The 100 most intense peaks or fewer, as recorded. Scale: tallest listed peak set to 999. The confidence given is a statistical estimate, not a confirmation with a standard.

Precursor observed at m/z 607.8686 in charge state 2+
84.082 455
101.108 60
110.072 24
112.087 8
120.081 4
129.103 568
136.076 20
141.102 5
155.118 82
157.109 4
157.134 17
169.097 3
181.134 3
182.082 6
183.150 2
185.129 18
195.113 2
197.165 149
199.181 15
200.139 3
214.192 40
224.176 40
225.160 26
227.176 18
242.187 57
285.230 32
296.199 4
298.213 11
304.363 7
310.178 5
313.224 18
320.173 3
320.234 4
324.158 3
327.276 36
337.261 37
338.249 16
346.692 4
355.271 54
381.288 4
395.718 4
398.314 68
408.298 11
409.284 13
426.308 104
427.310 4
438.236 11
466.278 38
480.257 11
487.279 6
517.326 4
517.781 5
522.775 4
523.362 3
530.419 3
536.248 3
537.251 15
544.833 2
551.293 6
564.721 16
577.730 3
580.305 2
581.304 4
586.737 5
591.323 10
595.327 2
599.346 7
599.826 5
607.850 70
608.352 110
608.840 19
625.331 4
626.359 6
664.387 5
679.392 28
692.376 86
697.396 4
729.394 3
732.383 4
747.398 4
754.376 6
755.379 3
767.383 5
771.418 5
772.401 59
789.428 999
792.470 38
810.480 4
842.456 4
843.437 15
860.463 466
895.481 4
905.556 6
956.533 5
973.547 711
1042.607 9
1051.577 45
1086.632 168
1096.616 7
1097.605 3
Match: KIIAPPERKY
Match confidence: near certain, 99%
PTMs: none | Formula: C57H95N15O14 | Precursor mass error: +3.6 ppm | Bonds covered: 8 of 9 | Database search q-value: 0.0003 | Neutral mass: 1213.723 Da
Assignments: K-NH3 immonium 84.082 | a1 101.108 | R-NH3 immonium 112.087 | Y immonium 136.076 | internal AP-CO 141.102 | internal IA-CO 157.134 | internal AP 169.097 | y1 182.082 | internal IA 185.129 | internal PP 195.113 | internal II-CO 199.181 | a2 214.192 | b2-H2O 224.176 | b2-NH3 225.160 | internal II 227.176 | b2 242.187 | internal IIA 298.213 | y2 310.178 | internal PPE 324.158 | a3 327.276 | b3-H2O 337.261 | y5++ 346.692 | b3 355.271 | a4 398.314 | b4-H2O 408.298 | b4-NH3 409.284 | b4 426.308 | b4 isotope 427.310 | y3 466.278 | internal PPER 480.257 | y8++ 487.279 | b9++ 517.326 | b5 523.362 | internal PPERK 608.352 | y5 692.376 | y6-H2O 771.418 | y6-NH3 772.401 | y6 789.428 | y7-H2O 842.456 | y7-NH3 843.437 | y7 860.463 | b8 905.556 | y8 973.547 | y9 1086.632

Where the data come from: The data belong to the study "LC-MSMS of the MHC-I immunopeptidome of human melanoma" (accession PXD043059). The biological material was derived from Homo sapiens. Recorded for this sample: extract: MHC class I immunoprecipitated peptides. No protease step here; the peptides were measured undigested. Spectra from orbitrap.